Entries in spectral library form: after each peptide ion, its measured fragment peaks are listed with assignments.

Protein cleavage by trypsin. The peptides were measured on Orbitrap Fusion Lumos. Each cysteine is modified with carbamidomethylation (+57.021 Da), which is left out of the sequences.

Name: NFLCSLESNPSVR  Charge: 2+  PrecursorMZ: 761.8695
120.081	17	F immonium
130.065	5	?
131.118	5	?
133.043	5	C(cam) immonium
172.074	1	?
175.087	5	?
175.119	13	y1
201.123	1	SL internal
216.096	3	?
217.097	8	?
233.165	2	?
234.123	71	a2
245.092	4	b2-NH3
246.127	2	LC-CO internal
248.070	3	CS internal
262.118	47	b2
270.142	4	?
273.119	5	?
274.122	8	LC internal
274.187	3	y2
286.121	3	?
299.135	3	SNP internal
316.165	10	?
330.180	4	y6++
343.145	7	LCS-H2O internal
347.207	2	a3
357.192	8	b3-H2O
358.175	8	b3-NH3
361.155	5	LCS internal
361.219	2	y3
371.210	2	?
375.202	47	b3
392.227	1	?
399.202	3	?
427.195	2	?
431.175	1	?
441.246	13	y4-NH3
444.222	4	?
449.189	1	?
458.272	33	y4
486.240	2	y9-NH3++
490.199	4	CSLE internal
514.224	1	?
518.207	2	b4-NH3
535.230	2	b4
545.312	10	?
555.290	4	y5-NH3
572.315	12	y5
577.243	1	?
604.250	2	b5-H2O
632.343	4	?
659.347	44	y6
770.377	6	y7-H2O
788.389	49	y7
901.473	31	y8
931.491	3	?
970.493	5	y9-H2O
988.505	77	y9
1032.541	3	?
1039.516	3	?
1130.517	11	y10-H2O
1148.535	100	y10
1261.619	40	y11
1418.674	3	?
Certainty: almost certain, 99%

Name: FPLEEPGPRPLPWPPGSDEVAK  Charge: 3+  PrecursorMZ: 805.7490
120.081	28	F immonium
129.102	19	y1-H2O
130.065	6	?
130.086	10	y1-NH3
147.112	20	y1
178.216	7	?
183.149	30	PL-CO internal
211.144	18	PL internal
216.097	5	?
217.133	28	a2
218.151	24	y2
243.134	5	LE internal
245.128	28	b2
284.139	5	PW internal
317.217	9	y3
340.185	19	PLE internal
358.212	10	b3
401.702	10	y8++
446.262	12	y4
454.191	14	PPGSD internal
469.229	22	PLEE internal
486.186	7	?
487.255	17	b4
512.264	5	b9++
583.232	23	PPGSDE internal
588.299	9	a5
616.296	11	b5
617.839	6	?
618.366	6	PGPRPL internal
654.317	6	?
682.305	15	?
685.365	6	?
705.338	7	y7
753.340	13	?
758.894	6	b13++
759.407	8	?
771.357	6	?
802.392	54	y8
873.506	20	?
881.433	7	y9-H2O
899.446	100	y9
900.464	65	y17++
902.507	13	?
956.485	8	y18-NH3++
1029.510	12	y19++
1086.053	27	y20++
1086.572	25	?
1086.602	15	?
1131.601	5	?
1160.604	6	?
1244.676	5	?
1272.670	8	?
1341.723	18	?
1354.680	5	?
1369.727	19	?
1483.732	19	?
1484.760	6	?
1488.783	8	?
1489.809	8	?
1516.813	5	b13
1517.801	9	?
1928.984	27	y18
2039.999	11	y19-H2O
2416.238	23	?
Certainty: almost certain, 99%